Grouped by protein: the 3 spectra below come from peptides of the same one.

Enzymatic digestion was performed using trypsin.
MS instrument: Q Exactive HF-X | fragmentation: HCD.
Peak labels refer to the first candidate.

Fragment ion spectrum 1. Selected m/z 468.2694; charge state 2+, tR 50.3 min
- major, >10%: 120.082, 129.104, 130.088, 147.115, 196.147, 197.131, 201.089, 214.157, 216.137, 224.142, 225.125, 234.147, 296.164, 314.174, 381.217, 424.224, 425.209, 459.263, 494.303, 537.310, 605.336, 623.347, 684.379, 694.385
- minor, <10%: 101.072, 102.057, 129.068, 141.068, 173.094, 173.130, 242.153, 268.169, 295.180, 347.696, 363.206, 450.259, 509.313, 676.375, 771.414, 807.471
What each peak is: {"y1 +K": 147.115, "y2 +S": 234.147, "y3 +F": 381.217, "y4 +I": 494.303, "y5 +E": 623.347, "y6 +A": 694.385, "y6^2": 347.696, "y7 +L": 807.471, "b2 +QL": 242.153, "y1-H2O": 129.104, "y1-NH3": 130.088, "y2-H2O": 216.137, "y3-H2O": 363.206, "y5-H2O": 605.336, "y6-H2O": 676.375, "b2-H2O": 224.142, "b2-NH3": 225.125, "b3-H2O": 295.180, "b3-NH3": 296.164, "b4-H2O": 424.224, "b4-NH3": 425.209, "b5-H2O": 537.310, "b6-H2O": 684.379, "b7-H2O": 771.414, "a1": 101.072, "a2": 214.157, "p-H2O^2": 459.263, "AE-CO internal": 173.094, "AE internal": 201.089, "LAE internal": 314.174, "E immonium": 102.057, "F immonium": 120.082}
Candidate sequences: {"QLAEIFSK": "99%"}

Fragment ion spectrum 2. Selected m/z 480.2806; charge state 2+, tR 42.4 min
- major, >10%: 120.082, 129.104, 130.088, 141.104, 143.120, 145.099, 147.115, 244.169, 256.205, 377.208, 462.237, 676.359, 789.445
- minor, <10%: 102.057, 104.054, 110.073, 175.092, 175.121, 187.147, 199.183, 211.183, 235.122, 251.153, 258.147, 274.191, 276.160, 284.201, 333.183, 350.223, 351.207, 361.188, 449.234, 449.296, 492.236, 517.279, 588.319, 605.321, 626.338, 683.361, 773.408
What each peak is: {"y1 +K": 147.115, "y2 +E": 276.160, "y3 +T": 377.208, "y4 +D": 492.236, "y5 +L": 605.321, "y6 +A": 676.359, "y7 +L": 789.445, "b2 +(+57.02)-IL": 284.201, "y1-H2O": 129.104, "y1-NH3": 130.088, "y2-H2O": 258.147, "a1": 143.120, "a2": 256.205, "E immonium": 102.057}
Candidate sequences: {"(+57.02)-ILALDTEK": "85%"}

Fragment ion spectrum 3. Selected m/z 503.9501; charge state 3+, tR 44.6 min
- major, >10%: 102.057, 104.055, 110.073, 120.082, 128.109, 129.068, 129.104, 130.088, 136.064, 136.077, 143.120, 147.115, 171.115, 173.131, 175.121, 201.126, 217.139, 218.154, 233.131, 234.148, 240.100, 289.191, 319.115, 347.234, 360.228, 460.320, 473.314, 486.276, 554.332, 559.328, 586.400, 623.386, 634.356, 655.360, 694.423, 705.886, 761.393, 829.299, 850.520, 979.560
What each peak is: {"y1 +K": 147.115, "y2 +S": 234.148, "y3 +L": 347.234, "y4 +L": 460.320, "y5 +Y": 623.386, "y6 +A": 694.423, "y8 +GV": 850.520, "y9 +E": 979.560, "y10^2 +K": 554.332, "y12^2 +SD": 655.360, "y13^2 +T": 705.886, "b2 +VT": 201.126, "y1-H2O": 129.104, "y1-NH3": 130.088, "a2": 173.131, "VA-CO internal": 143.120, "VA internal": 171.115, "E immonium": 102.057, "Y immonium": 136.077}
Candidate sequences: {"VTSDKEGVAYLLSK": "99%"}

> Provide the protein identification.
30S ribosomal protein S1 (rpsA, A0AB35G0T7, Leuconostoc gelidum).

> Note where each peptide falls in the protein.
VTSDKEGVAYLLSK (81-94), QLAEIFSK (187-194), ILALDTEK (251-258).

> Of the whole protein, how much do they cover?
The peptides include 30 of the 397 residues of the protein (8%).